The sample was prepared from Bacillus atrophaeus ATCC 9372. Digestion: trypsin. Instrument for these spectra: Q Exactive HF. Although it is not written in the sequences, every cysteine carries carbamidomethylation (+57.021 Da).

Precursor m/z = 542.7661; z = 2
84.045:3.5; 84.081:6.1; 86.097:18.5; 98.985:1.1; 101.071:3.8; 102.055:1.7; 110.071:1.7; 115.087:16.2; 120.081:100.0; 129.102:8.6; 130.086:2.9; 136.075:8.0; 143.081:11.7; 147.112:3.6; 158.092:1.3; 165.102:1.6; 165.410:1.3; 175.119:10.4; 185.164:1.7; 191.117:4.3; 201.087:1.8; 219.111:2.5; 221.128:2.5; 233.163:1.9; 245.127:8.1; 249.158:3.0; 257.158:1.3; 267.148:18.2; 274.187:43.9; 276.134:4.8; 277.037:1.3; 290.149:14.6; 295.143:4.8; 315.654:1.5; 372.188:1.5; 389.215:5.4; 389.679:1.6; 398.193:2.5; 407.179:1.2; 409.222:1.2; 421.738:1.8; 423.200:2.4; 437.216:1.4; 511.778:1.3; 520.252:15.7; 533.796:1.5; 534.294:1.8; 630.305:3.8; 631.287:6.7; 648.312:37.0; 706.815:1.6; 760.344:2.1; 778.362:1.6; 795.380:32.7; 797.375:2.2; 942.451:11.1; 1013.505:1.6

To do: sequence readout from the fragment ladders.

The uncharged mass of the precursor at m/z 542.7661 (2+) is 1083.518 Da.

y series read C-terminus first; origin at water plus a proton (19.018):
y1 175.119: +156.101 = R
y2 274.187: +99.068 = V
y3 389.215: +115.028 = D
y4 520.252: +131.037 = M
y5 648.312: +128.060 = Q
y6 795.380: +147.068 = F
y7 942.451: +147.071 = F
Delta mass, final y ion to intact peptide (MH+): 142.07 = perhaps A + A

From a start of one proton (1.007), the b ions read from the N-terminal end:
b2 143.081: +142.074 = perhaps A + A
b3 290.149: +147.068 = F
b4 437.216: +147.067 = F

The steps fix {142.074}FFQMDVR, where a mass stands for residues that they leave open.

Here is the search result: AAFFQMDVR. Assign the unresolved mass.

- AA: calculated 142.074, observed 142.074
Its calculated mass is 1083.517 Da, and the precursor gives 1083.518.

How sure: near certain
Annotated peaks:
175.119 → y1
274.187 → y2
389.215 → y3
520.252 → y4
648.312 → y5
795.380 → y6
398.193 → y6++
942.451 → y7
143.081 → b2
290.149 → b3
437.216 → b4
158.092 → y1-NH3
257.158 → y2-NH3
372.188 → y3-NH3
630.305 → y5-H2O
631.287 → y5-NH3
315.654 → y5-H2O++
389.679 → y6-NH3++
115.087 → a2
409.222 → a4
191.117 → internal AF-CO
219.111 → internal AF
267.148 → internal FF-CO
276.134 → internal FQ
295.143 → internal FF
423.200 → internal FFQ
84.045 → imm Q-NH3
101.071 → imm Q
120.081 → imm F